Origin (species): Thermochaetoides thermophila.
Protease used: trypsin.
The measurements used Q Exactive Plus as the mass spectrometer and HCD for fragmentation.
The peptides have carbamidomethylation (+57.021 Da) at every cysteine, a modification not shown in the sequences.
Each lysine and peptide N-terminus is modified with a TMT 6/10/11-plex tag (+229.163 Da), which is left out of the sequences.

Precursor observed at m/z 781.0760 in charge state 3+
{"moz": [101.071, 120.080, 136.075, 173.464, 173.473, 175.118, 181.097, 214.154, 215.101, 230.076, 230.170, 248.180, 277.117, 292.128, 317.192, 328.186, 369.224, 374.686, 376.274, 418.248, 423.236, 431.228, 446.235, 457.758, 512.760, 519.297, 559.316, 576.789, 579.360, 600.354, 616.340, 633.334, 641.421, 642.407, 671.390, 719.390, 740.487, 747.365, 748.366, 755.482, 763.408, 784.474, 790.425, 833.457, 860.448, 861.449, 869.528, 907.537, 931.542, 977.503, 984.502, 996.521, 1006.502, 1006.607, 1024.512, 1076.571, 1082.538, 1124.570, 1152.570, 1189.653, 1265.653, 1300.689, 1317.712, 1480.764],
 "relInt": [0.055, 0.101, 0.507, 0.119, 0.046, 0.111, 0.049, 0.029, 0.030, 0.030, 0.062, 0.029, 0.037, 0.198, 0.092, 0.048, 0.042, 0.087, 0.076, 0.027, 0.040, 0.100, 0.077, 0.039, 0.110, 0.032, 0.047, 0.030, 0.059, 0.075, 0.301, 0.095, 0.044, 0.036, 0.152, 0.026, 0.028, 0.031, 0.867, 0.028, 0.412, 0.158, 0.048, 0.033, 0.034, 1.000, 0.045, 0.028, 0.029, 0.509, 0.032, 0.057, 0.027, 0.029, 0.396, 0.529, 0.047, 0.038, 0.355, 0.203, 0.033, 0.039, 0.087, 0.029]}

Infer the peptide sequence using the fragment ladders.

The 3+ precursor ion, m/z 781.0760, has neutral mass 2340.206 Da.

Starting from water plus a proton (19.018), the y series reads from the C-terminus:
y1 175.118: +156.100 = R
y3 317.192: +142.074 = possibly A + A
y4 446.235: +129.043 = E
y5 559.316: +113.081 = L/I
y6 616.340: +57.024 = G
y7 763.408: +147.068 = F
y9 977.503: +214.095 = a gap that could be D + V
y10 1076.571: +99.068 = V
y11 1189.653: +113.082 = L/I
y12 1317.712: +128.059 = Q
y13 1480.764: +163.052 = Y
Mass difference, last y ion to MH+: 860.45 = a stretch that the mass alone does not identify

Beginning at a proton (1.007), read the b ions from the N-terminus:
b2 418.248: +417.241 = a gap that could be G + M, or S + T, after taking off the terminal +229.16
b3 519.297: +101.049 = T
b4 633.334: +114.037 = N
b5 748.366: +115.032 = D
b6 861.449: +113.083 = L/I
b7 1024.512: +163.063 = Y
b8 1152.570: +128.058 = Q
b9 1265.653: +113.083 = L/I

What the steps support is (417.241 Da)TNDLYQLV(214.095 Da)FGLE(142.074 Da)R; they leave the rest open. Each L may be isoleucine.

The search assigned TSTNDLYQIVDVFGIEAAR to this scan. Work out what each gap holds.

[TMT6plex]-TS weighs 417.243, for the gap of 417.241.
DV weighs 214.095, for the gap of 214.095.
AA weighs 142.074, for the gap of 142.074.
The peptide's calculated mass is 2340.216 Da.

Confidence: confident
Fragment ions: 861.449 b6; 748.366 b5; 1076.571 y10; 977.503 y9; 136.075 Y immonium; 763.408 y7; 1024.512 b7; 1152.570 b8; 616.340 y6; 1189.653 y11; 292.128 internal YQ; 175.118 y1; 120.080 F immonium; 633.334 b4; 317.192 y3; 1317.712 y12; 446.235 y4; 230.170 whole tag; 996.521 a7; 101.071 Q immonium; 328.186 internal IVD; 559.316 y5; 1300.689 y12-17; 1124.570 a8; 833.457 a6; 1265.653 b9; 519.297 b3; 215.101 internal VD; 230.076 internal ND; 1480.764 y13; 418.248 b2; 1006.502 b7-18